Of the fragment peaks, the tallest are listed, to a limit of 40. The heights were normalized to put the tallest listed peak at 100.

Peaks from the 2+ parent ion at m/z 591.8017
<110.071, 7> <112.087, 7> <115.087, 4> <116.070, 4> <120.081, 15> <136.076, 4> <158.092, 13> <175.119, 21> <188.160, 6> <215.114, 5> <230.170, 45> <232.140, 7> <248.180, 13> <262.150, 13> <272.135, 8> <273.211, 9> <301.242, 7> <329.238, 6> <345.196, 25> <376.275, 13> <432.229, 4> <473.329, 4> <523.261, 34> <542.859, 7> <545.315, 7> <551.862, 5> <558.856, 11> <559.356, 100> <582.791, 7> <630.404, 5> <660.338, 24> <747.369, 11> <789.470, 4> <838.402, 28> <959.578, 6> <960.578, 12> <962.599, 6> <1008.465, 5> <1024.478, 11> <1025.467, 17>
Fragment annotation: 112.087 imm R-NH3 | 120.081 imm F | 158.092 y1-NH3 | 175.119 y1 | 215.114 y2-NH3 | 230.170 intact tag | 232.140 y2 | 272.135 y3-NH3 | 345.196 b1 | 432.229 b2 | 523.261 y5 | 545.315 b3 | 582.791 parent-H2O^2 | 660.338 b4 | 747.369 b5 | 838.402 y8
Best hit: [TMT6plex]-N[Deamidated]SLDSFGGR (prob. 0.99)
Chemical formula: C47[13C]4H80N13[15N]O18
Precursor mass error: +0.8 ppm
Intensity explained: 48%
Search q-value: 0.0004
Protein match: DBIRD complex subunit ZNF326 (ZNF326, Q5ZJ02)
Position in protein: 120-128
Organism: Gallus gallus
Precursor neutral mass: 1181.589 Da
Order not fixed by the main ion series: F6-G7

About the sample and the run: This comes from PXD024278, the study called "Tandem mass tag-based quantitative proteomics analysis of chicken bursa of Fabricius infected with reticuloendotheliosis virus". The biological material was derived from Gallus gallus. Sample conditions: strain: specific-pathogen-free chicken; material: bursa of Fabricius; fraction: 5. Proteins were proteolysed with trypsin. The instrument was Q Exactive Plus, and the fragmentation method was HCD.